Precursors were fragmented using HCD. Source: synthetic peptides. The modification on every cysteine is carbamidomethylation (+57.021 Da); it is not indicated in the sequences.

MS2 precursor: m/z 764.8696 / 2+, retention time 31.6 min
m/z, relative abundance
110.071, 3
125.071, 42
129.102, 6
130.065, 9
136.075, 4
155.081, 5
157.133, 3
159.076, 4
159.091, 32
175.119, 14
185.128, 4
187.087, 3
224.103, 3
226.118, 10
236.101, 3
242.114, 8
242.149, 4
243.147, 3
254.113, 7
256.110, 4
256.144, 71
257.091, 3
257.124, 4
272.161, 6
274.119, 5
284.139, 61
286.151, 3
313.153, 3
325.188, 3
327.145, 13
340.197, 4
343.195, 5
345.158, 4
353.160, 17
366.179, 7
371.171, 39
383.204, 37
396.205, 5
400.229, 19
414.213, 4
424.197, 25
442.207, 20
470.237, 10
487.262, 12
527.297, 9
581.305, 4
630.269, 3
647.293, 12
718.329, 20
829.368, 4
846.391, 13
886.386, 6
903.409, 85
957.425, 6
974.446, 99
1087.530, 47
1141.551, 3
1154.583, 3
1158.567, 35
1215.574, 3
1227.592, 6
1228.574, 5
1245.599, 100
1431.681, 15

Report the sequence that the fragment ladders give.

The precursor is at m/z 764.8696, its charge is 2+, and its neutral mass is 1527.725 Da.

Take water plus a proton (19.018) as the start and read the y series from the C-terminus:
y1 175.119: +156.101 = R
y3 400.229: +225.110 = a gap, perhaps P + Q
y4 487.262: +87.033 = S
y5 647.293: +160.031 = C(+57.02)
y6 718.329: +71.036 = A
y7 846.391: +128.062 = Q
y8 903.409: +57.018 = G
y9 974.446: +71.037 = A
y10 1087.530: +113.084 = L/I
y11 1158.567: +71.037 = A
y12 1245.599: +87.032 = S
y13 1431.681: +186.082 = W
Beyond the last y ion, up to the whole peptide (MH+): 97.05 = P

b ladder, starting at 1.007 for a proton, read from the N-terminus:
b2 284.139: +283.132 = a gap, perhaps P + W
b3 371.171: +87.032 = S
b4 442.207: +71.036 = A

Combined: PWSALAGQACS<gap 225.110>R. These steps give only the mass of each gap. Mass does not tell L from I, so L stands for either.

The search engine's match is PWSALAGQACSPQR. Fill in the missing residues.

PQ weighs 225.111, for the gap of 225.110.
Total: 1527.725 Da calculated, 1527.725 Da from the precursor.

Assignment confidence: 0.99
Identified fragments: 175.119 y1, 400.229 y3, 487.262 y4, 647.293 y5, 718.329 y6, 846.391 y7, 903.409 y8, 974.446 y9, 1087.530 y10, 1158.567 y11, 1245.599 y12, 1431.681 y13, 284.139 b2, 371.171 b3, 442.207 b4, 286.151 y2-NH3, 383.204 y3-NH3, 470.237 y4-NH3, 630.269 y5-NH3, 829.368 y7-NH3, 886.386 y8-NH3, 957.425 y9-NH3, 1227.592 y12-H2O, 1228.574 y12-NH3, 353.160 b3-H2O, 424.197 b4-H2O, 256.144 a2, 414.213 a4, 157.133 int. AL-CO, 159.076 int. SA, 185.128 int. AL, 226.118 int. PQ, 242.149 int. LAG, 256.110 int. WS-H2O, 257.124 int. AGQ, 272.161 int. SAL, 274.119 int. WS, 313.153 int. SPQ, 327.145 int. WSA-H2O, 343.195 int. SALA, 345.158 int. WSA, 159.091 immonium W